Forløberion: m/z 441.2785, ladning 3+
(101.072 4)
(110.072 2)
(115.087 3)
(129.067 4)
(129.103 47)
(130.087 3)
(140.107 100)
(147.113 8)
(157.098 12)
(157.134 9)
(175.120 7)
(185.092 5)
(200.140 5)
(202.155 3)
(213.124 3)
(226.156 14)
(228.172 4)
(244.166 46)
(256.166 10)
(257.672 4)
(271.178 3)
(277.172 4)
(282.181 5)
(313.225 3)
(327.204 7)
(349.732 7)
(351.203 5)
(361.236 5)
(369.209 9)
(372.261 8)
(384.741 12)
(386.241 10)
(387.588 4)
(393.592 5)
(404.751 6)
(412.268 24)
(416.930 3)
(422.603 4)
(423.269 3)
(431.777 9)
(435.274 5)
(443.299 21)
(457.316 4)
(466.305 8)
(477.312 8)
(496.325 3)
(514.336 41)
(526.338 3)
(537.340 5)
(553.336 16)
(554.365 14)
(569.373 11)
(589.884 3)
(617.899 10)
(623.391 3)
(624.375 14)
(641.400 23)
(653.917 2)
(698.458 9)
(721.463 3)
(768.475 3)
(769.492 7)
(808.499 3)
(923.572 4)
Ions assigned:
| m/z | ion |
|---|---|
| 147.113 | y1 +K |
| 244.166 | y2 +P |
| 200.140 | b2 +KA |
| 271.178 | b3 +A |
| 496.325 | b5 +KP |
| 129.103 | y1-H2O |
| 130.087 | y1-NH3 |
| 226.156 | y2-H2O |
| 808.499 | y7-H2O |
| 404.751 | y7-H2O²⁺ |
| 553.336 | y10-NH3²⁺ |
| 435.274 | precursor-H2O³⁺ |
Peptide matches: {"KAAKPSVPK(lac)VPK": "70%"}

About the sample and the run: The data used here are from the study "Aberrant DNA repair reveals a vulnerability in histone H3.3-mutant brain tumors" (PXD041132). The sample comes from Homo sapiens. Experimental condition: strain: U2OS; material: cells (histone gel bands from total extract). Cleavage enzyme: trypsin. MS/MS on Q Exactive HF, fragmentation by HCD.